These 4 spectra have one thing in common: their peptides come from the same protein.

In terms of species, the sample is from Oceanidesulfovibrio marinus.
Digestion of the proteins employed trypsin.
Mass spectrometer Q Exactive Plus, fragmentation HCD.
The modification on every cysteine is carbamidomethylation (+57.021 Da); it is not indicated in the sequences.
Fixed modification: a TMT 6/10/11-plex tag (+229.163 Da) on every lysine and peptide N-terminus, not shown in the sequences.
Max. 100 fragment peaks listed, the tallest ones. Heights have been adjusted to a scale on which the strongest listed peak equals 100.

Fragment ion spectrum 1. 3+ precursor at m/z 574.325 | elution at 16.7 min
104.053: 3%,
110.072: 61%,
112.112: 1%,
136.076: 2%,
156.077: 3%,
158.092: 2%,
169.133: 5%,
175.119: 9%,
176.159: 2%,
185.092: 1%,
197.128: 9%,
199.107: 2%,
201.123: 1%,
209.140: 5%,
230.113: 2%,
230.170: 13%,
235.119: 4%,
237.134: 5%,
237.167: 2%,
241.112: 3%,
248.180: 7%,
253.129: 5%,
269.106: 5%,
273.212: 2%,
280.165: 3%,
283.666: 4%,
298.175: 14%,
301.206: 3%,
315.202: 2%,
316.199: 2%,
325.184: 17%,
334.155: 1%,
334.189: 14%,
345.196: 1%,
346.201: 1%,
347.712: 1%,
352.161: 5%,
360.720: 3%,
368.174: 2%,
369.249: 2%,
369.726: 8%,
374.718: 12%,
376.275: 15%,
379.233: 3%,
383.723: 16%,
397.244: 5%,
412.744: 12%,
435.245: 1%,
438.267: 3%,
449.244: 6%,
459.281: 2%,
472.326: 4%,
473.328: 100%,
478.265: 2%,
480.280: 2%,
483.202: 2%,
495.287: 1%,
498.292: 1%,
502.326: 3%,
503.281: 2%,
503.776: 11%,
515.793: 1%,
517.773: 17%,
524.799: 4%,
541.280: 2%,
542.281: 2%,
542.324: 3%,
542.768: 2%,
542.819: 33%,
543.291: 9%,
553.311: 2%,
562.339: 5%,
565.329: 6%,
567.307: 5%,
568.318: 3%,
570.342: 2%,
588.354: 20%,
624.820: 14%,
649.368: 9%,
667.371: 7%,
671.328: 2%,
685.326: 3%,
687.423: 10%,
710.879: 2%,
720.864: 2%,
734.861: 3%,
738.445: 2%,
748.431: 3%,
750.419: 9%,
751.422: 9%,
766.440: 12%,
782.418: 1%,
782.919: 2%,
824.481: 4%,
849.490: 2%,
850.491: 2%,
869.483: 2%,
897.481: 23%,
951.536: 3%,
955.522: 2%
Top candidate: AHGATVMHVDPK
Confidence in the match: very high, 99%
Fragment assignments: 104.05 -> immonium M, 110.07 -> immonium H, 201.12 -> int(TV), 209.14 -> int(HV-CO), 230.11 -> int(GAT), 230.17 -> tag ion, 237.13 -> int(HV), 237.17 -> y2++, 241.11 -> int(MH-CO), 269.11 -> int(MH), 273.21 -> a1, 283.67 -> b4++, 301.21 -> b1, 325.18 -> b5-H2O++, 334.19 -> b5++, 352.16 -> int(HVD), 368.17 -> int(VMH), 374.72 -> b6-H2O++, 376.28 -> y1, 383.72 -> b6++, 412.74 -> y5++, 438.27 -> b2, 449.24 -> b7++, 473.33 -> y2, 478.27 -> y6++, 483.20 -> int(MHVD), 495.29 -> b3, 517.77 -> b8++, 567.31 -> b9++, 568.32 -> precursor-H2O+++, 570.34 -> y3-H2O, 588.35 -> y3, 624.82 -> b10++, 667.37 -> b5, 687.42 -> y4, 710.88 -> y11++, 738.45 -> a6, 748.43 -> b6-H2O, 766.44 -> b6, 824.48 -> y5, 869.48 -> a7, 897.48 -> b7, 955.52 -> y6

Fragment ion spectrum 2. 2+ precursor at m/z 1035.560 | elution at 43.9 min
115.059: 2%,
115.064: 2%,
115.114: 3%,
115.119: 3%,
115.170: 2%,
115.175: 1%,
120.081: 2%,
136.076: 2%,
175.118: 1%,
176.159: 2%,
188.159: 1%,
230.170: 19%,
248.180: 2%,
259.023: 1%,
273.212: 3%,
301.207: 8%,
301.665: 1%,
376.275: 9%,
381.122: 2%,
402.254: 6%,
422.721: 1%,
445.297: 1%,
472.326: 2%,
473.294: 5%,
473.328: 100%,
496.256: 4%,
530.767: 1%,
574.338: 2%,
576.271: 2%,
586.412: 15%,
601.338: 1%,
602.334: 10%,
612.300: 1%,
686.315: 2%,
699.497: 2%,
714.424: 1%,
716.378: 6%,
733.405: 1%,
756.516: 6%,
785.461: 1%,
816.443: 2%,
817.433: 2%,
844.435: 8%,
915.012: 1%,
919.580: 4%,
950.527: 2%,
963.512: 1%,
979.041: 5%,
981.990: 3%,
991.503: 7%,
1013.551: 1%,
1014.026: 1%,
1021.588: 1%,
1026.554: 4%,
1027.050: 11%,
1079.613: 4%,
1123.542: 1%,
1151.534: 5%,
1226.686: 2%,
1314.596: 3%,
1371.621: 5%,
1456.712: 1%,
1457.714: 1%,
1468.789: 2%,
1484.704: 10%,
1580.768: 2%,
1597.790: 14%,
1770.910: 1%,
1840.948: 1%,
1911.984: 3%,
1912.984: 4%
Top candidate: ATAENQFCYGLLPK
Confidence in the match: very high, 99%
Fragment assignments: 120.08 -> immonium F, 136.08 -> immonium Y, 230.17 -> tag ion, 273.21 -> a1, 301.21 -> b1, 376.28 -> y1, 381.12 -> int(CYG), 402.25 -> b2, 445.30 -> a3, 473.29 -> b3, 473.33 -> y2, 574.34 -> a4, 586.41 -> y3, 602.33 -> b4, 699.50 -> y4, 716.38 -> b5, 756.52 -> y5, 816.44 -> a6, 844.44 -> b6, 919.58 -> y6, 963.51 -> a7, 991.50 -> b7, 1026.55 -> precursor-H2O++, 1027.05 -> precursor-NH3++, 1079.61 -> y7, 1123.54 -> a8, 1151.53 -> b8, 1226.69 -> y8, 1314.60 -> b9, 1371.62 -> b10, 1456.71 -> a11, 1457.71 -> a11 M+1, 1468.79 -> y10, 1484.70 -> b11, 1580.77 -> b12-NH3, 1597.79 -> b12

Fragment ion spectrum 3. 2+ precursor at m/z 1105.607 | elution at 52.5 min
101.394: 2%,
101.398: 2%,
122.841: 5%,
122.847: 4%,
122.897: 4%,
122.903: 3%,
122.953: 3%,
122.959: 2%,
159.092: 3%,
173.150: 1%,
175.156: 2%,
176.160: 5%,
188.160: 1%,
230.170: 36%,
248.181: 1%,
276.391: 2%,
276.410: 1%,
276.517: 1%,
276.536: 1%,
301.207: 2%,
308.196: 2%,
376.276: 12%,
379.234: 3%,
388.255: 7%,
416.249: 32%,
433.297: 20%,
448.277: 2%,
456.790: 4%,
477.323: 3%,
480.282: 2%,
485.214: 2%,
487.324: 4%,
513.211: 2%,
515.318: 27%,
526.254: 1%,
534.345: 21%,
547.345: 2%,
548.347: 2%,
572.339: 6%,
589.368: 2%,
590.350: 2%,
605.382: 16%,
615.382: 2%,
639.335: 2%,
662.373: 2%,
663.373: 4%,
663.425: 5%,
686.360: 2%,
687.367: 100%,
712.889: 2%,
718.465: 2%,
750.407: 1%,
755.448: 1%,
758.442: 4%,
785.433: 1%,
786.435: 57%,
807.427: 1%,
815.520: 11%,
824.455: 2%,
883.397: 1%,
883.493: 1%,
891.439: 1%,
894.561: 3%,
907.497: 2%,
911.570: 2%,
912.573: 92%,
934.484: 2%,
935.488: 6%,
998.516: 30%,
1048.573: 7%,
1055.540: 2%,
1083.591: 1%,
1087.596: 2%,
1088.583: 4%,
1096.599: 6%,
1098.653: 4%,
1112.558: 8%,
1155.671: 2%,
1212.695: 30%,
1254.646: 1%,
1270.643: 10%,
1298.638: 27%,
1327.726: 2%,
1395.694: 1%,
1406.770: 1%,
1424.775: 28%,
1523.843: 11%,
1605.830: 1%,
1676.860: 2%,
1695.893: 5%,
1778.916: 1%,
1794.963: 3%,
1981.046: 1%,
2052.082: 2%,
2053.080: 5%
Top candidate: WVGDVPDGGWPPLATGK
Confidence in the match: very high, 99%
Fragment assignments: 159.09 -> immonium W, 230.17 -> tag ion, 308.20 -> int(PPL), 376.28 -> y1, 379.23 -> int(PPLA), 388.26 -> a1, 416.25 -> b1, 433.30 -> y2, 480.28 -> int(PPLAT), 487.32 -> a2, 513.21 -> int(PDGGW), 515.32 -> b2, 534.35 -> y3, 572.34 -> b3, 605.38 -> y4, 687.37 -> b4, 712.89 -> y12++, 718.47 -> y5, 758.44 -> a5, 786.44 -> b5, 815.52 -> y6, 883.49 -> b6, 894.56 -> y7-H2O, 912.57 -> y7, 998.52 -> b7, 1055.54 -> b8, 1096.60 -> precursor-H2O++, 1098.65 -> y8, 1112.56 -> b9, 1155.67 -> y9, 1212.70 -> y10, 1270.64 -> a10, 1298.64 -> b10, 1327.73 -> y11, 1395.69 -> b11, 1406.77 -> y12-H2O, 1424.78 -> y12, 1523.84 -> y13, 1605.83 -> b13, 1676.86 -> b14, 1695.89 -> y15, 1794.96 -> y16

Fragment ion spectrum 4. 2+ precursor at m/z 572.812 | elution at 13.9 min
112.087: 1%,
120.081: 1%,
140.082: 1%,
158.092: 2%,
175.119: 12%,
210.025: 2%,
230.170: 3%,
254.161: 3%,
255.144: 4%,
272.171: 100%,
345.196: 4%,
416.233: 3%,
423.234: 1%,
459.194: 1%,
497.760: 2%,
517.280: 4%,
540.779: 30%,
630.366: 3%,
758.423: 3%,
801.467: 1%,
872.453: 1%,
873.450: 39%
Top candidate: DATLQDPR
Confidence in the match: very high, 99%
Fragment assignments: 112.09 -> immonium R-NH3, 158.09 -> y1-NH3, 175.12 -> y1, 230.17 -> tag ion, 254.16 -> y2-H2O, 255.14 -> y2-NH3, 272.17 -> y2, 345.20 -> b1, 416.23 -> b2, 517.28 -> b3, 630.37 -> b4, 758.42 -> b5, 873.45 -> b6

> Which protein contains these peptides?
Formate dehydrogenase-N subunit alpha (fdnG, A0ABX6NIA5).

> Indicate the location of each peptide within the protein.
AHGATVMHVDPK (242-253), DATLQDPR (343-350), ATAENQFCYGLLPK (509-522), WVGDVPDGGWPPLATGK (793-809).

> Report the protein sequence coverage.
Out of 1012 residues, 51; that is 5%.